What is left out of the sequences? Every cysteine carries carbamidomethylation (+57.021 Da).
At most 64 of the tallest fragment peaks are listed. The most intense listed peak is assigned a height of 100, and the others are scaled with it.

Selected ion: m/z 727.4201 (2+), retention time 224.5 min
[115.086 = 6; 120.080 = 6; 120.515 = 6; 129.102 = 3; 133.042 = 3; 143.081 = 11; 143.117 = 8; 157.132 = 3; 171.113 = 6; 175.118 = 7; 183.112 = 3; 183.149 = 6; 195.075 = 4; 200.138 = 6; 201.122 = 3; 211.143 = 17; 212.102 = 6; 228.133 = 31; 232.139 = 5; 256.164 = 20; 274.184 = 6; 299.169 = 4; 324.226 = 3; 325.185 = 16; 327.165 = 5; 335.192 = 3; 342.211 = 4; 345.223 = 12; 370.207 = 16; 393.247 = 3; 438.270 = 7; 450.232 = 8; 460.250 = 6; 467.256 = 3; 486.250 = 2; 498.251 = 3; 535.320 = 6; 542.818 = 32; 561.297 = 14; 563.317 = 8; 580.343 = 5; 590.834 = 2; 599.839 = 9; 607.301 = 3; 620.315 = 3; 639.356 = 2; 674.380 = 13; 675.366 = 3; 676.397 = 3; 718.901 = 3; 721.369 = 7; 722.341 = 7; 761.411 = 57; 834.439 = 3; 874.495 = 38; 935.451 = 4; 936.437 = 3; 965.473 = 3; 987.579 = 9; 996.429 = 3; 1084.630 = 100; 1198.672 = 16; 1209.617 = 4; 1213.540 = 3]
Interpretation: AALNPLLSLTDLGR
Posterior probability: 99%
Modified residues: none; Chemical formula: C64H112N18O20; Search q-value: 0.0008; Cleavage: one end was not made by the enzyme; Order not shown by the fragments: none
Annotated peaks: 115.09 [a2], 143.08 [b2], 143.12 [int LG-CO], 171.11 [int LG], 175.12 [y1], 183.11 [int LS-H2O], 183.15 [int PL-CO], 200.14 [int LN-CO], 201.12 [int LS], 211.14 [int PL], 212.10 [int NP], 228.13 [int LN], 232.14 [y2], 256.16 [b3], 299.17 [int ALN], 324.23 [int PLL], 325.19 [int LNP], 342.21 [a4], 345.22 [y3], 370.21 [b4], 438.27 [int LNPL], 450.23 [b5-NH3], 460.25 [y4], 467.26 [b5], 542.82 [y10++], 561.30 [y5], 563.32 [b6-NH3], 580.34 [b6], 590.83 [y11-H2O++], 599.84 [y11++], 674.38 [y6], 676.40 [b7-NH3], 718.90 [precursor-NH3++], 761.41 [y7], 874.50 [y8], 987.58 [y9], 1084.63 [y10], 1198.67 [y11]

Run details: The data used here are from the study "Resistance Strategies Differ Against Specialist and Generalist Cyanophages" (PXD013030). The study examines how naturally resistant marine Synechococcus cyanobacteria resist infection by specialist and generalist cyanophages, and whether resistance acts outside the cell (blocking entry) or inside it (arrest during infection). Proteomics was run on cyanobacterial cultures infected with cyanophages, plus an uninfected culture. Conditions of this sample: organism: Synechococcus; treatment: cyanophage infection. Enzymatic digestion was performed using trypsin. Run on Q Exactive, fragmented with HCD.